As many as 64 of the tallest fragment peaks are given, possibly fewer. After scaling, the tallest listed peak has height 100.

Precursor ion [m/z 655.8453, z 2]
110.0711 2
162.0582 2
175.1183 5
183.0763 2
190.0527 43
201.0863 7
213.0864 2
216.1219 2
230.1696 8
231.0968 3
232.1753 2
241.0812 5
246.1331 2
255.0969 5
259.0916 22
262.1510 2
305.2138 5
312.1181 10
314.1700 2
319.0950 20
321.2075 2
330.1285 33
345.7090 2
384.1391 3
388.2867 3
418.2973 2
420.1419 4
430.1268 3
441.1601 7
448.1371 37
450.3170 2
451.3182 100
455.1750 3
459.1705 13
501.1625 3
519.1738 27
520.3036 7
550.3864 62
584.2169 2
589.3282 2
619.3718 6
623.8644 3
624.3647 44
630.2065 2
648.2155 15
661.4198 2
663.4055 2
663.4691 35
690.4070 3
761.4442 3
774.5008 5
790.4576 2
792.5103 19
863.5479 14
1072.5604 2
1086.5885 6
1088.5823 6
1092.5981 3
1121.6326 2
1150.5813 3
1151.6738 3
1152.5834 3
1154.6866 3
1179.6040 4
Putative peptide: [Acetyl]-M[Oxidation]EEAELVK[TMTpro] 99%
Chemical formula: C50[13C]7H96N10[15N]2O20S; Monoisotopic mass: 1309.6760 Da; Intensity explained: 77%; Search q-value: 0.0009; Measured neutral mass: 1309.676 Da; Order not fixed by the main ion series: none
Fragment matches:
  162.06 a(1)
  183.08 int. EA-H2O
  190.05 b(1)
  201.09 int. EA
  231.10 int. EE-CO
  241.08 int. EE-H2O
  255.10 b(2)-CH4SO
  259.09 int. EE
  305.21 tag ion
  312.12 int. EEA-H2O
  314.17 int. AEL
  319.10 b(2)
  330.13 int. EEA
  384.14 b(3)-CH4SO
  420.14 a(3)
  430.13 b(3)-H2O
  448.14 b(3)
  451.32 y(1)
  455.18 b(4)-CH4SO
  459.17 int. EEAE
  501.16 b(4)-H2O
  519.17 b(4)
  550.39 y(2)
  584.22 b(5)-CH4SO
  630.21 b(5)-H2O
  648.22 b(5)
  663.47 y(3)
  774.50 y(4)-H2O
  792.51 y(4)
  863.55 y(5)
  1121.63 y(7)

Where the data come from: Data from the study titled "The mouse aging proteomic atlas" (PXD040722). Sample origin: Mus musculus. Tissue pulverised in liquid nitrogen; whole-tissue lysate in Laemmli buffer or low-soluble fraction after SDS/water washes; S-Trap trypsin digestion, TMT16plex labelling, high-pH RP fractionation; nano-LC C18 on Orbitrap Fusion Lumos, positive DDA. Experimental condition: strain: C57BL/6J; genotype: wild type; mixed in run: ages 6, 15, 24 and 30 months. enzyme=trypsin. Which instrument? Orbitrap Fusion Lumos.